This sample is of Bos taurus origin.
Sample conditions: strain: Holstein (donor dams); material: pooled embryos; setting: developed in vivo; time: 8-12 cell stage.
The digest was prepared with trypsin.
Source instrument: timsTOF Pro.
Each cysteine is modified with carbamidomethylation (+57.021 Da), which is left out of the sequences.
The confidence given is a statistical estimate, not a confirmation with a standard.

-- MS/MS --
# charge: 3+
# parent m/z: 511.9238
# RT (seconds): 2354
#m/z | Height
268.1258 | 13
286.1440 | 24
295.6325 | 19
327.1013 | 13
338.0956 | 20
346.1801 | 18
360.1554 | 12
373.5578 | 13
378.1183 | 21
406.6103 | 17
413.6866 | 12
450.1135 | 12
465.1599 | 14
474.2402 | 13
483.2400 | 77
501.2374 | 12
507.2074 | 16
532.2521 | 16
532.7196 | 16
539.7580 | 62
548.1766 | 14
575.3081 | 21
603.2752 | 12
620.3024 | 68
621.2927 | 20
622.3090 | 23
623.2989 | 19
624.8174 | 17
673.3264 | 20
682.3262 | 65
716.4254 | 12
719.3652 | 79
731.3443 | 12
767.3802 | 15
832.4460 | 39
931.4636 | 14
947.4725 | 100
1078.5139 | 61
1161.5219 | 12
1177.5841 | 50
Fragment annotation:
- y3, 346.1801
- y4, 483.2400
- y5, 620.3024
- y6, 719.3652
- y7, 832.4460
- y8, 947.4725
- y8++, 474.2402
- y9, 1078.5139
- y9++, 539.7580
- y10, 1177.5841
- y11++, 624.8174
- y12++, 682.3262
- b12++, 623.2989
- y5-NH3, 603.2752
- y12-H2O++, 673.3264
- b3-H2O, 268.1258
- precursor++, 767.3802
- internal MDL, 360.1554
Rank 1: AVDAVMDLVHHGNR
Estimated confidence: 0.99
Not ruled out: none found
Calculated mass: 1532.7518 Da | Mass error: -1.4 ppm | Bonds covered: 11 of 13 | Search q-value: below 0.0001 | Protein: Cysteine--tRNA ligase, mitochondrial (CARS2, Q2KIF8) | Protein's organism: Bos taurus | Neutral mass: 1532.750 Da